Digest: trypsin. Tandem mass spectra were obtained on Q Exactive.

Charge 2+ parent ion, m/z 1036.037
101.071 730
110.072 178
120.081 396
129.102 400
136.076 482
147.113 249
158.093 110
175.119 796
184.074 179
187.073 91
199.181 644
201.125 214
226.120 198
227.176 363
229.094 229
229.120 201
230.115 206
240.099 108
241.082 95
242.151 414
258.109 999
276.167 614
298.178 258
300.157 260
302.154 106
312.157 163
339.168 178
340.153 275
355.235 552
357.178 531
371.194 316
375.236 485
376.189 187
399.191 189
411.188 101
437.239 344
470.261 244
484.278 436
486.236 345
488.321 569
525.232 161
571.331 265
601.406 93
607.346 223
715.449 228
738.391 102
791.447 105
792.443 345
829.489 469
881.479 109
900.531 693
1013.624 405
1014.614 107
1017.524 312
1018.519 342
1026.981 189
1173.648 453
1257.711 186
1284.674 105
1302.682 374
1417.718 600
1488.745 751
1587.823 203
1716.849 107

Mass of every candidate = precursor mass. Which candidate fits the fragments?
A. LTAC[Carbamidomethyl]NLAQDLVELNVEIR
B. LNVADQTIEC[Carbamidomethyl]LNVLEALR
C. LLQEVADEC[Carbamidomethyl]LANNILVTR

Option C: LLQEVADEC[Carbamidomethyl]LANNILVTR. Number of matched b and y ions: 1 for A, 1 for B and 18 for C.

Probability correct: 0.90
Fragment assignments: immonium Q 101.07 | y_1-NH3 158.09 | y_1 175.12 | AD internal 187.07 | a_2 199.18 | VT internal 201.13 | b_2 227.18 | NN internal 229.09 | EV internal 229.12 | QE-CO internal 230.12 | QE-H2O internal 240.10 | LQ internal 242.15 | QE internal 258.11 | y_2 276.17 | EVA internal 300.16 | QEV-H2O internal 339.17 | b_3 355.24 | QEV internal 357.18 | LQE internal 371.19 | y_3 375.24 | LQEV internal 470.26 | b_4 484.28 | y_4 488.32 | y_5 601.41 | y_6 715.45 | y_7 829.49 | y_8 900.53 | y_9 1013.62 | y_10 1173.65 | y_11-H2O 1284.67 | y_11 1302.68 | y_12 1417.72 | y_13 1488.75 | y_14 1587.82 | y_15 1716.85